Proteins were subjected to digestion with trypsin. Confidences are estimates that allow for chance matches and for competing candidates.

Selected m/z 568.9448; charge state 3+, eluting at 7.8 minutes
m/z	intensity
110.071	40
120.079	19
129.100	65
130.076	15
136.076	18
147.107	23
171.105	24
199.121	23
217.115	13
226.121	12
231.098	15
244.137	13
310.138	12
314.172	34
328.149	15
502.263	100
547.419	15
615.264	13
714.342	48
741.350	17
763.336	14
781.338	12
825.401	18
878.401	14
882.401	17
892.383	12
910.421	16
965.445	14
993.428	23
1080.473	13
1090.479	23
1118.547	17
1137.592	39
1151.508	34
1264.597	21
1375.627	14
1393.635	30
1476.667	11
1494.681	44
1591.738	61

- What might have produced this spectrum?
  IPTEIADNHPDPGSNK
Posterior probability: 99%

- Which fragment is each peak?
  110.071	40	imm H
120.079	19	unknown
129.100	65	unknown
130.076	15	unknown
136.076	18	unknown
147.107	23	unknown
171.105	24	unknown
199.121	23	unknown
217.115	13	unknown
226.121	12	unknown
231.098	15	TE internal
244.137	13	unknown
310.138	12	PDP internal
314.172	34	EIA internal
328.149	15	PTE internal
502.263	100	y(5)+
547.419	15	unknown
615.264	13	unknown
714.342	48	y(7)+
741.350	17	unknown
763.336	14	unknown
781.338	12	unknown
825.401	18	unknown
878.401	14	unknown
882.401	17	unknown
892.383	12	unknown
910.421	16	unknown
965.445	14	y(9)+
993.428	23	unknown
1080.473	13	y(10)+
1090.479	23	unknown
1118.547	17	unknown
1137.592	39	unknown
1151.508	34	y(11)+
1264.597	21	y(12)+
1375.627	14	y(13)-H2O+
1393.635	30	y(13)+
1476.667	11	y(14)-H2O+
1494.681	44	y(14)+
1591.738	61	y(15)+

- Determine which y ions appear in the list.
  y5, y7, y9, y10, y11, y12, y13, y14 and y15.

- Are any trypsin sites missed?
  Zero missed sites.

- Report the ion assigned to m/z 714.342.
  mz=714.342; ion=y(7)+; description=the last 7 residues (PDPGSNK), charge 1+